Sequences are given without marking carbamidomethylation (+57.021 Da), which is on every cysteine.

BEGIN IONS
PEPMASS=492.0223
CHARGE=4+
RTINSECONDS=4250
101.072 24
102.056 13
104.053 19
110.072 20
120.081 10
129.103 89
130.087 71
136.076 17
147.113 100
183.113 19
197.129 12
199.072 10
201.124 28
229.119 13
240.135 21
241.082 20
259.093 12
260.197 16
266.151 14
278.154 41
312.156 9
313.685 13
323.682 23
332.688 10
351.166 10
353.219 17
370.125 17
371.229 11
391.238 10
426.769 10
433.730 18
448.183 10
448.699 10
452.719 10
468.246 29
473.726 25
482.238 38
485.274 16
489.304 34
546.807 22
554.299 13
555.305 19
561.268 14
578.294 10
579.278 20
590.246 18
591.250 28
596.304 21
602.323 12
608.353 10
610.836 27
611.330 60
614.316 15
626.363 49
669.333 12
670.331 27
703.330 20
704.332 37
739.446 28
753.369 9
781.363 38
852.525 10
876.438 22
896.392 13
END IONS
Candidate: EKIDQLQEELLHTQLK
Conf.: 0.99
Alternatives: none in contention
PTMs: none
Chemical formula: C86H145N23O29
Mass error: +1.1 ppm
Share of listed intensity explained: 55%
Organism: Homo sapiens
Precursor neutral mass: 1964.060 Da
Residues whose order the peaks leave open: E1-I3, D4-Q5, L6-E9, T13-Q14
Ions assigned:
y(1) 147.11
y(2) 260.20
y(4) 489.30
y(5) 626.36
y(5)²⁺ 313.69
y(6) 739.45
y(7) 852.53
y(7)²⁺ 426.77
b(3) 371.23
b(5) 614.32
y(1)-H2O 129.10
y(1)-NH3 130.09
y(5)-H2O 608.35
y(9)-H2O²⁺ 546.81
y(10)-H2O²⁺ 610.84
y(10)-NH3²⁺ 611.33
b(2)-H2O 240.14
b(3)-H2O 353.22
b(4)-H2O 468.25
b(5)-H2O 596.30
a(1) 102.06
int ID-CO 201.12
int ID 229.12
int EE-H2O 241.08
int EE 259.09
int KIDQ 485.27
immonium Q 101.07
immonium H 110.07

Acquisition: Origin (species): Homo sapiens. Sample details: material: bladder tissue; method: LC-MS/MS, Q Exactive HF. The peptides result from digestion with trypsin. The experiment used HCD for fragmentation.